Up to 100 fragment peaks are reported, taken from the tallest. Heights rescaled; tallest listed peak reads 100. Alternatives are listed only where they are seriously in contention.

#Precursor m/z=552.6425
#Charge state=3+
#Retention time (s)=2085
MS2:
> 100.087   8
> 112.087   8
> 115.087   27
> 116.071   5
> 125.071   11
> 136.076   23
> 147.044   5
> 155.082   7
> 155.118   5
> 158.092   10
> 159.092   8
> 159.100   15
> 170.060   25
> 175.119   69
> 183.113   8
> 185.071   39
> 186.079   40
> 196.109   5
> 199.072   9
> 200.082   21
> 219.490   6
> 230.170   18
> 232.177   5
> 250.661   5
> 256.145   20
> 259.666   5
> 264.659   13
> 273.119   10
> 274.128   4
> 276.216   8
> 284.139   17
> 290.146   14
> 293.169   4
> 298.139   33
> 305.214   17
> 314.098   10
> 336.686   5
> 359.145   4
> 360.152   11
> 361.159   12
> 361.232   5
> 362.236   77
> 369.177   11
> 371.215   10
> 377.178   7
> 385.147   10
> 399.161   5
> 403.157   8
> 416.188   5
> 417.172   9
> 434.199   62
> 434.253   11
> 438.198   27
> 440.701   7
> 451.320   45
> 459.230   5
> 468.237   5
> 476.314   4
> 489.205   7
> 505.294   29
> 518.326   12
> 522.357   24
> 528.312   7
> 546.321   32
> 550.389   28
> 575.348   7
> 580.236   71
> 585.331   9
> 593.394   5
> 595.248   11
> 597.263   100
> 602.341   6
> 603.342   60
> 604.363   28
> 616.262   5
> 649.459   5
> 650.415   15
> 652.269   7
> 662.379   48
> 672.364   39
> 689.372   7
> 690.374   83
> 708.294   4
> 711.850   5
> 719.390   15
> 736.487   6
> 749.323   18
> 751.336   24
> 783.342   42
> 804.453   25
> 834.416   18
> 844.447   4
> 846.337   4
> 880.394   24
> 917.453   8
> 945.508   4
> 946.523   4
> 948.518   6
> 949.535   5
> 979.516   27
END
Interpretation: [+304.2071]-EAVDDTAGAAK[+304.2071] (highly likely, 90%)
Chemical formula: C58[13C]14H120N14[15N]4O25 | Calculated mass: 1654.9023 Da | Precursor error: +2.0 ppm | Share of listed intensity explained: 13% | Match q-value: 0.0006 | Neutral mass: 1654.906 Da | Order not fixed by the main ion series: none
Annotated peaks:
- y1, 451.320
- b2, 505.294
- b3, 604.363
- y2, 522.357
- b5, 834.416
- whole tag, 305.214
- b4, 719.390
- y4, 650.415
- b1, 434.253
- b6-H2O, 917.453
- y5^2, 361.232
- y3, 593.394

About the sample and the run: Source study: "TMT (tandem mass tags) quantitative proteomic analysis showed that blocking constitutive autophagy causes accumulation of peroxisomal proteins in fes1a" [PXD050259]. Organism(s): Arabidopsis thaliana. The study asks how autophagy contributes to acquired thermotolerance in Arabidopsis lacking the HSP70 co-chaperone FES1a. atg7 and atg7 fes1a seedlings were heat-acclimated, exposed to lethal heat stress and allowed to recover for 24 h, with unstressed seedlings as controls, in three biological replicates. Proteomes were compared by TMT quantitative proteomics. Sample details: material: seedlings; medium: MS solid medium. The peptides come from proteins digested with trypsin. The mass spectrometer used was Q Exactive HF, with HCD as the fragmentation method.